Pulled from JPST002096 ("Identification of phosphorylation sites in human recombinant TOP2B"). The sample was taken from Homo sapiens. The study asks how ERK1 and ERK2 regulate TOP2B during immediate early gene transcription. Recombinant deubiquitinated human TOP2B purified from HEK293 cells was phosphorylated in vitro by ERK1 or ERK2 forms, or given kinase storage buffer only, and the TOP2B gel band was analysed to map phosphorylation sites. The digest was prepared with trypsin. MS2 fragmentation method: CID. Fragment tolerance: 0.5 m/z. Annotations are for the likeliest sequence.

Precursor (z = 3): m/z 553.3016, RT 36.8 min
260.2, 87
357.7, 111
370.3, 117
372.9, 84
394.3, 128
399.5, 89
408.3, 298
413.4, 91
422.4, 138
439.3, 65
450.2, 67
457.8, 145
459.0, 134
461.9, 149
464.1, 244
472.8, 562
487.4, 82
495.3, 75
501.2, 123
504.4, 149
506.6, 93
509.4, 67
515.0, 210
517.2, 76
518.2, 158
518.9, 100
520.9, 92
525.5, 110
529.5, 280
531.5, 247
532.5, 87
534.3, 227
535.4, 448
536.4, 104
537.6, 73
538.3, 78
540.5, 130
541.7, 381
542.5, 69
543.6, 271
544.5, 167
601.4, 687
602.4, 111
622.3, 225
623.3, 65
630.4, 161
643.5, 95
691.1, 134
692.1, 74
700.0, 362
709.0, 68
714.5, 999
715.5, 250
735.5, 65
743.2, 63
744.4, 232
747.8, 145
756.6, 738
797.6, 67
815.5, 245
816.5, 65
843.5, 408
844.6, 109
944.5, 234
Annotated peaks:
260.2  y2 +IK
487.4  y4 +NI
601.4  y5 +N
714.5  y6 +I
843.5  y7 +E
422.4  y7 2+
457.8  y8 2+ +A
515.0  y9 2+ +N
370.3  b3 +KQI
630.4  b5 +ME
744.4  b6 +N
372.9  b6 2+
815.5  b7 +A
408.3  b7 2+
944.5  b8 +E
472.8  b8 2+
529.5  b9 2+ +I
643.5  b11 2+ +NN
700.0  b12 2+ +I
756.6  b13 2+ +I
602.4  y5 iso1
715.5  y6 iso1
816.5  b7 iso1
844.6  y7 iso1
Plausible peptides:
* KQIMENAEINNIIK 0.99
PTMs: none
Mass error: -2.4 ppm
Share of listed intensity explained: 56%
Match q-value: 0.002
Order not shown by the fragments: K1-I3, M4-E5